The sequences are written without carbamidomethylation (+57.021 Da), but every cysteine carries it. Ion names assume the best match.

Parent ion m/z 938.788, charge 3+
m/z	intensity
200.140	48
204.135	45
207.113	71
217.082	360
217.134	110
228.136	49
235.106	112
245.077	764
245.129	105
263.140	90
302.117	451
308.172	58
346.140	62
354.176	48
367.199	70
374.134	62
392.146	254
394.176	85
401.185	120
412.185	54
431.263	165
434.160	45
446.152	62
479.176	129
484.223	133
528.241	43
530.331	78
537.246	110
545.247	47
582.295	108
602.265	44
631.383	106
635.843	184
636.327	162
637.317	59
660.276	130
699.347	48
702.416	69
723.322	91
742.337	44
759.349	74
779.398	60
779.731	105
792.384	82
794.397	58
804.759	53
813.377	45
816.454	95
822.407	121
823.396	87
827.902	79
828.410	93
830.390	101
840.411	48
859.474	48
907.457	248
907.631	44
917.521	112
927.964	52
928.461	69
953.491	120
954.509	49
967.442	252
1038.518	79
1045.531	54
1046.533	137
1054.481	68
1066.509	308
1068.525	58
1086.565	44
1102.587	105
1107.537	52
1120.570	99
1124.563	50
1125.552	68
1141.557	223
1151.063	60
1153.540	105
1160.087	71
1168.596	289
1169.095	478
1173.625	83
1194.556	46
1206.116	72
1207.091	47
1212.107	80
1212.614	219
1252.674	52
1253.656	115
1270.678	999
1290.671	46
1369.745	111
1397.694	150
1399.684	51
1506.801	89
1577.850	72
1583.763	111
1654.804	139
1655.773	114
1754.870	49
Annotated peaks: 431.263 = y4, 530.331 = y5, 631.383 = y6, 702.416 = y7, 816.454 = y8, 1102.587 = y11, 1173.625 = y12, 1270.678 = y13, 635.843 = y13(2+), 1369.745 = y14, 1506.801 = y15, 1577.850 = y16, 953.491 = y19(2+), 1046.533 = y20(2+), 1168.596 = y22(2+), 1212.107 = y23(2+), 245.077 = b2, 392.146 = b3, 479.176 = b4, 1252.674 = y13-H2O, 1253.656 = y13-NH3, 1160.087 = y22-NH3(2+), 374.134 = b3-H2O, 217.082 = a2, 200.140 = internal-NL-CO, 207.113 = internal-FS-CO, 217.134 = internal-PF-CO, 228.136 = internal-NL, 235.106 = internal-FS, 245.129 = internal-PF, 308.172 = internal-VAH, 354.176 = internal-PAGQ, 660.276 = internal-PFWND, 759.349 = internal-PFWNDV, 1169.095 = y22(2+) iso1, 1212.614 = y23(2+) iso1
Plausible peptides:
1. DEFSPFWNDVAHVPAGQTNATVGNLK (confidence 0.99)
Modified residues: none
Elemental formula: C126H184N34O40
Monoisotopic mass: 2813.3409 Da
Explained intensity: 51%
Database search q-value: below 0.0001
Order taken from the database: D1-E2, P5-F6, N8-V10, G16-T18, G23-K26

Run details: Proteins were proteolysed with trypsin. Fragmentation = HCD.